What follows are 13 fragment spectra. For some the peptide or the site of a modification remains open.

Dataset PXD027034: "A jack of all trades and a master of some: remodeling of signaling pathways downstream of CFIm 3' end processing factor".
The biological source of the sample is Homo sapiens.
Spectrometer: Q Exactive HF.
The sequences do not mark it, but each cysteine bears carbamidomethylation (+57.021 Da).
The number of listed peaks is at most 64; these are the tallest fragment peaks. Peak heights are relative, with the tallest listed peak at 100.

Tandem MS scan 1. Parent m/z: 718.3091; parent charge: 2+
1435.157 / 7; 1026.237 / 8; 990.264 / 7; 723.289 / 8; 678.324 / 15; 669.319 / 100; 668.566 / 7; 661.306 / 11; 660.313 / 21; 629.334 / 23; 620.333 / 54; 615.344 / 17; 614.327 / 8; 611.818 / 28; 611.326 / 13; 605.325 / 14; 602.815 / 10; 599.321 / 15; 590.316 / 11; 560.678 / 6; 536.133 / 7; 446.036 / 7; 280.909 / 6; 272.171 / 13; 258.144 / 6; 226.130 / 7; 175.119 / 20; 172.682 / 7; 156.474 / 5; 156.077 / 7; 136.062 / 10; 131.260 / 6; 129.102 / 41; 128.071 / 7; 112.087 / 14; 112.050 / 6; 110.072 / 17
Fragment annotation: no ion series assigned
Best hit: unassigned

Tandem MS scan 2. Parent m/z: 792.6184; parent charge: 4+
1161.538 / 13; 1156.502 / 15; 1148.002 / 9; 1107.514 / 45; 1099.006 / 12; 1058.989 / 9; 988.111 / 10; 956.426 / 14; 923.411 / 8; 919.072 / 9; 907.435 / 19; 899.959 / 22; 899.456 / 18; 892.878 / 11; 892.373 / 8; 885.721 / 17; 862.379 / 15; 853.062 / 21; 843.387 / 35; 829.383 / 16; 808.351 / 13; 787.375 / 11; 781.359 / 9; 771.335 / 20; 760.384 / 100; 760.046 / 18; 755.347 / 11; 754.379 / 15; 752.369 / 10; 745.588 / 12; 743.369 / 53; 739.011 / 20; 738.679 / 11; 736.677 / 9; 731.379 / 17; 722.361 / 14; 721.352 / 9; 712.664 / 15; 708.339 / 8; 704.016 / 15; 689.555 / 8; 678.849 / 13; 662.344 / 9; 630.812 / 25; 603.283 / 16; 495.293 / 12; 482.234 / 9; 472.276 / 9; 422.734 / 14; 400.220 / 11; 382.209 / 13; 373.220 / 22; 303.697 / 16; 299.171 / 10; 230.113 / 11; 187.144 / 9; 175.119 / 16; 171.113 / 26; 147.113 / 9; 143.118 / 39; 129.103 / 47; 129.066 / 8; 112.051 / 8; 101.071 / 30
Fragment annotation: no ion series assigned
Best hit: unidentified

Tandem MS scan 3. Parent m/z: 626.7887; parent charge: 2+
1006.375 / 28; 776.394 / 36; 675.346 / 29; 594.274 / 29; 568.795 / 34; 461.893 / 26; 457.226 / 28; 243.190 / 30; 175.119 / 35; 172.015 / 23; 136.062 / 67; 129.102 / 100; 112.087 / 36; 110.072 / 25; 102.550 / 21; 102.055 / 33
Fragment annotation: no ion series assigned
Best hit: unassigned

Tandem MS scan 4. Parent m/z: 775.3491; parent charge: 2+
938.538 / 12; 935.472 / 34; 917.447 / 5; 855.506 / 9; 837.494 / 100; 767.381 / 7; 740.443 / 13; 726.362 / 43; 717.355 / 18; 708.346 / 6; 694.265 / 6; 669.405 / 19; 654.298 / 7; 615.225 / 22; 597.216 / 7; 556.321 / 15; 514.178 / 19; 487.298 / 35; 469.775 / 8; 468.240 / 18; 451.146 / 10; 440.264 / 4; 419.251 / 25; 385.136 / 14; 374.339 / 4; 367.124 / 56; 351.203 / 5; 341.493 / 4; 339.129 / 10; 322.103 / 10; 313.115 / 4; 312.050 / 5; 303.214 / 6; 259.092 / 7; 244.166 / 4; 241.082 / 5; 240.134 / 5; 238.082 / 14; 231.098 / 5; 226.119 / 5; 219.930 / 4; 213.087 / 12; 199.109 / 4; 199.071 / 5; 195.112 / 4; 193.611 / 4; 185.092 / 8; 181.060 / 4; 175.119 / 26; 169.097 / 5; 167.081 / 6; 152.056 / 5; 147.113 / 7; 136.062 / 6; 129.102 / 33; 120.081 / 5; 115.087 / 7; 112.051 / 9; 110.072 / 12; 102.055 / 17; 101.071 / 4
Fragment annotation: no ion series assigned
Best hit: no confident match

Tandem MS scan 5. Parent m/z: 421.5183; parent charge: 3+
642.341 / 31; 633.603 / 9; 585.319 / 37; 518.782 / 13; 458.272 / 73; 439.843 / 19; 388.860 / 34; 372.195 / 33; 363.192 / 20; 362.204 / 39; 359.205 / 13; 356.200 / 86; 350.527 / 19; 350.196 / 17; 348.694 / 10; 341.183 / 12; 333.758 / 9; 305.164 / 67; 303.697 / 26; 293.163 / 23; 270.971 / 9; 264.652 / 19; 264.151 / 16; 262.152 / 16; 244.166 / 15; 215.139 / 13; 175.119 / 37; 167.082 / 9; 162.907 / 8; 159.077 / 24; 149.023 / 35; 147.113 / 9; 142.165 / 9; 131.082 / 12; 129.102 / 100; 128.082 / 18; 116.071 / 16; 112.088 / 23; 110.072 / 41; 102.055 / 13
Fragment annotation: no ion series assigned
Best hit: unidentified

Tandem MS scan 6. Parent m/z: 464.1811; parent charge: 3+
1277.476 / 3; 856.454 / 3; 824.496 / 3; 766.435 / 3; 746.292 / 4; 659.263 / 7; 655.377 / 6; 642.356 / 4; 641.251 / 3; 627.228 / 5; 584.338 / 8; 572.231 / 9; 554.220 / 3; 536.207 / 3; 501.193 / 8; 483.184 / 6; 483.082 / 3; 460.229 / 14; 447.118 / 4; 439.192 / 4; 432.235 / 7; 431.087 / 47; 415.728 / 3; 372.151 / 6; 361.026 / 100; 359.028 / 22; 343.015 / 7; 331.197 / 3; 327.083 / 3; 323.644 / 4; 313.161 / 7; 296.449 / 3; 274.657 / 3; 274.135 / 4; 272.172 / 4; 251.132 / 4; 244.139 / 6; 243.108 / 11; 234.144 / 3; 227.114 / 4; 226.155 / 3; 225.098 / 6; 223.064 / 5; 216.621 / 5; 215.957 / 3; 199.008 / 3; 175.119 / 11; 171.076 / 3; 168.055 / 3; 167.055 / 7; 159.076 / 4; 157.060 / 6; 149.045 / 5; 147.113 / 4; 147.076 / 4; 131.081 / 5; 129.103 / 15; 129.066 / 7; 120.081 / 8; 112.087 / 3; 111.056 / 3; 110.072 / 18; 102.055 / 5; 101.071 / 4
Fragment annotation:
| m/z | ion |
|---|---|
| 110.07 | immonium H |
| 460.23 | b(4)-H3PO4 |
| 243.11 | y(2) |
| 572.23 | y(5) |
| 501.19 | y(4) |
| 120.08 | immonium F |
| 659.26 | y(6) |
| 313.16 | b(3)-H3PO4 |
| 483.18 | y(4)-H2O |
| 244.14 | b(2) |
| 225.10 | y(2)-H2O |
| 372.15 | y(3) |
| 627.23 | b(5)-H2O |
| 102.06 | immonium E |
| 274.14 | b(5)-H3PO4 2+ |
| 227.11 | b(2)-NH3 |
| 746.29 | y(7) |
| 112.09 | immonium R-NH3 |
| 554.22 | y(5)-H2O |
| 641.25 | y(6)-H2O |
Best hit: SRS[+79.9663]FSSSAEEHS
Certainty: highly likely
Other candidates: nothing close

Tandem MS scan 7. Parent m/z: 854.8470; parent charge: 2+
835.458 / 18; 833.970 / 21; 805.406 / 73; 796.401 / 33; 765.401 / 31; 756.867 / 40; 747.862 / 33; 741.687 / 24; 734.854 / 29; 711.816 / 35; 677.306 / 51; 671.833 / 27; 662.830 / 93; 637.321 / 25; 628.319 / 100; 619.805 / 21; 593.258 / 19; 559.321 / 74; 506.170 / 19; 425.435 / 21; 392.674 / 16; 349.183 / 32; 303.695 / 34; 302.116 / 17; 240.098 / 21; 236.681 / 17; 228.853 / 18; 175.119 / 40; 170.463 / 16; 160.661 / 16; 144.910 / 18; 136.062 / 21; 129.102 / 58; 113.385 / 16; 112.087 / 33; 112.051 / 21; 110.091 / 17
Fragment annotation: no ion series assigned
Best hit: none found

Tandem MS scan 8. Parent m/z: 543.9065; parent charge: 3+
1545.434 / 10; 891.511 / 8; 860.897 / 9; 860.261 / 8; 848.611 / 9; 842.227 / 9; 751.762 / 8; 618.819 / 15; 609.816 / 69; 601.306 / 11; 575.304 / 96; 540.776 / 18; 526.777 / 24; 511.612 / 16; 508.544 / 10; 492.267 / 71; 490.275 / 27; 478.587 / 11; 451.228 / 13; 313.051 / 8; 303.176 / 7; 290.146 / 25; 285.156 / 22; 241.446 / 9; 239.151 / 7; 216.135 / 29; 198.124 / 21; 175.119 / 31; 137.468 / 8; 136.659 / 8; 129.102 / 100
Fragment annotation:
| m/z | ion |
|---|---|
| 575.30 | y(10)-H3PO4 2+ |
| 492.27 | y(8) 2+ |
| 175.12 | y(1) |
| 216.14 | int(KS) |
| 290.15 | y(2) |
| 526.78 | y(9)-H3PO4 2+ |
| 285.16 | b(3)-H3PO4 |
| 198.12 | b(2)-H3PO4 |
| 618.82 | y(11)-H3PO4 2+ |
Best hit: S[+79.9663]KSPS[+79.9663]PPRLTEDR
Certainty: highly likely
Other candidates: SKS[+79.9663]PS[+79.9663]PPRLTEDR [less likely]

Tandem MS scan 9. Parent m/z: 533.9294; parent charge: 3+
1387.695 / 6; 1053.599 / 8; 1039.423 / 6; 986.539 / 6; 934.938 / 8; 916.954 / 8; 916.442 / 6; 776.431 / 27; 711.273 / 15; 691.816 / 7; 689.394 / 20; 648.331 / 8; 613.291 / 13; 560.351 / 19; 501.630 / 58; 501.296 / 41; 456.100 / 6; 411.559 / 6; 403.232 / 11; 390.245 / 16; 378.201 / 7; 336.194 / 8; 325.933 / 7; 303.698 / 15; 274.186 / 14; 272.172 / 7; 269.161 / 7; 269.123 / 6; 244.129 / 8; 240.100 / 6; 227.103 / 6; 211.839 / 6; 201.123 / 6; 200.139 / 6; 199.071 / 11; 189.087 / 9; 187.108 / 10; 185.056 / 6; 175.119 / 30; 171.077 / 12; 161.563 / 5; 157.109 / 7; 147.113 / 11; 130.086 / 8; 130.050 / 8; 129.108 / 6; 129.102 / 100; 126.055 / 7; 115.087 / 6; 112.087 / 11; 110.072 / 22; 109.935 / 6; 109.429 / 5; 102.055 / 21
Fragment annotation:
| m/z | ion |
|---|---|
| 129.10 | y(1)-H2O |
| 776.43 | y(7) |
| 102.06 | immonium E |
| 689.39 | y(6) |
| 560.35 | y(5) |
| 390.25 | y(3) |
| 711.27 | b(6) |
| 613.29 | b(6)-H3PO4 |
| 112.09 | immonium R-NH3 |
| 147.11 | y(1) |
| 130.09 | y(1)-NH3 |
| 336.19 | y(6)-H2O 2+ |
| 691.82 | y(12)-H2O 2+ |
| 269.16 | b(3)-H3PO4 |
| 200.14 | b(2) |
Best hit: AKS[+79.9663]TQDLSEGISRK
Certainty: more likely than not
Other candidates: AKST[+79.9663]QDLSEGISRK [less likely]

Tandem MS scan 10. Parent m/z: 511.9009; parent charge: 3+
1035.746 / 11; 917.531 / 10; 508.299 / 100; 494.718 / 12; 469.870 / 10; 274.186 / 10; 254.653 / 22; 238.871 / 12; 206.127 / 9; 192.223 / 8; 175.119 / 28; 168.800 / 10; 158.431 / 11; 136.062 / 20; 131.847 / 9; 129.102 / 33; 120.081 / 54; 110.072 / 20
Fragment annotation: no ion series assigned
Best hit: none found

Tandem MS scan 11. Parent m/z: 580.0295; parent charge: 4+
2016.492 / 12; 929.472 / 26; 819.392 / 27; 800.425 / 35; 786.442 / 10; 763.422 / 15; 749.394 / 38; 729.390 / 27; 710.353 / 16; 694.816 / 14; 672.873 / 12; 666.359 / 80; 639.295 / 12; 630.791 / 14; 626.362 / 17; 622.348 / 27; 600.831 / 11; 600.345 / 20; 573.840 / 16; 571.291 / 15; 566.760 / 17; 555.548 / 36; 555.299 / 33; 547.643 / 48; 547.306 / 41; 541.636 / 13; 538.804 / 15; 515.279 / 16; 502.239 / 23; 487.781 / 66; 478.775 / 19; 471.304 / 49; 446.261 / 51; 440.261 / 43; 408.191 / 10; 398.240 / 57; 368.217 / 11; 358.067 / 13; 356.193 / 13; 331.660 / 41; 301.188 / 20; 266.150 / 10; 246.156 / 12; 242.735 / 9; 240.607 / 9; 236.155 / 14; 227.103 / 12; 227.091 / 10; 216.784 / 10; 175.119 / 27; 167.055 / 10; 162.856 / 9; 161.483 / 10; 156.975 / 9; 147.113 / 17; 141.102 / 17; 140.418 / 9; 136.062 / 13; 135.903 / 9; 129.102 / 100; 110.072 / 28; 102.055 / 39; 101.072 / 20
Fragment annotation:
| m/z | ion |
|---|---|
| 471.30 | y(4) |
| 331.66 | b(5)-H2O 2+ |
| 102.06 | immonium E |
| 800.43 | y(7) |
| 729.39 | y(6) |
| 819.39 | y(14) 2+ |
| 175.12 | y(1) |
| 929.47 | y(8) |
| 502.24 | b(8) 2+ |
| 101.07 | immonium Q |
| 600.35 | y(5) |
| 566.76 | b(9) 2+ |
| 710.35 | b(12)-H3PO4 2+ |
| 236.16 | y(4) 2+ |
| 694.82 | b(11) 2+ |
| 630.79 | b(10) 2+ |
| 356.19 | y(6)-H2O 2+ |
| 246.16 | y(2) |
Best hit: RRSVT[+79.9663]PPEEQQEAEEPKAR
Certainty: more likely than not
Other candidates: RRS[+79.9663]VTPPEEQQEAEEPKAR [less likely]

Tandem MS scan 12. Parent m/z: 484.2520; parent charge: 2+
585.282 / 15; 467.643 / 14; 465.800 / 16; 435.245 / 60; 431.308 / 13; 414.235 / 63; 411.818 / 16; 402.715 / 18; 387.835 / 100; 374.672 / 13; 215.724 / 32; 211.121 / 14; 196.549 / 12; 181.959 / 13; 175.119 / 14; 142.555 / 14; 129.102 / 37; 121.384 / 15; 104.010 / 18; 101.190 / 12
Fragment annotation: no ion series assigned
Best hit: no confident match

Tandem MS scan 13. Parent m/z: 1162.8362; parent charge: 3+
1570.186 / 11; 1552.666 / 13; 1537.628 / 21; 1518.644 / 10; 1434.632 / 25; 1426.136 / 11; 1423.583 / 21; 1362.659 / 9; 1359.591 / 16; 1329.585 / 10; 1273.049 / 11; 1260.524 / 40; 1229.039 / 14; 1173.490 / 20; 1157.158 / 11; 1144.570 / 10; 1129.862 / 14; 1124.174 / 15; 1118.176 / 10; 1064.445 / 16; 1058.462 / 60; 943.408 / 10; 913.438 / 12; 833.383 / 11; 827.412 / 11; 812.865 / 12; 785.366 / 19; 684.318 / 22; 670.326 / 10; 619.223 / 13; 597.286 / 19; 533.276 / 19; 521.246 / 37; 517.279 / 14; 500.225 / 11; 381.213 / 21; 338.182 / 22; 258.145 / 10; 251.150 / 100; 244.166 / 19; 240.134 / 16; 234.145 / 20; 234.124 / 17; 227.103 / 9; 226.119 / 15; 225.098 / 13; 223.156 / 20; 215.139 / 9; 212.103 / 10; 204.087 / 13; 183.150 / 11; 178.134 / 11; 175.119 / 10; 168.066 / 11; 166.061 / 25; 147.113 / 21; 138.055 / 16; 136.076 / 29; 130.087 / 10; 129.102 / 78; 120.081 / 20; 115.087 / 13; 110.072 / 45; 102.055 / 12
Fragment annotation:
| m/z | ion |
|---|---|
| 251.15 | b(2) |
| 129.10 | y(1)-H2O |
| 1058.46 | y(10) |
| 110.07 | immonium H |
| 1260.52 | y(12) |
| 521.25 | b(5)-H3PO4 |
| 136.08 | immonium Y |
| 1434.63 | y(26) 2+ |
| 684.32 | y(6) |
| 338.18 | b(3) |
| 147.11 | y(1) |
| 1423.58 | y(13) |
| 1537.63 | y(14) |
| 381.21 | y(3) |
| 234.15 | y(2) |
| 1173.49 | y(11) |
| 120.08 | immonium F |
| 223.16 | a(2) |
| 597.29 | y(5) |
| 785.37 | y(7) |
| 240.13 | int(EK-H2O) |
| 1064.45 | y(19) 2+ |
| 1359.59 | b(12) |
| 1229.04 | y(22) 2+ |
| 225.10 | int(HS) |
| 619.22 | b(5) |
| 102.06 | immonium E |
| 1426.14 | y(26)-NH3 2+ |
| 1157.16 | precursor-NH3 3+ |
| 943.41 | b(8) |
| 130.09 | y(1)-NH3 |
| 258.15 | int(EK) |
| 212.10 | int(NP) |
| 215.14 | int(TL) |
Best hit: LHSS[+79.9663]NPNLSTLDFGEEKNYSDGSETSSEFSK
Certainty: more likely than not
Other candidates: LHS[+79.9663]SNPNLSTLDFGEEKNYSDGSETSSEFSK [less likely]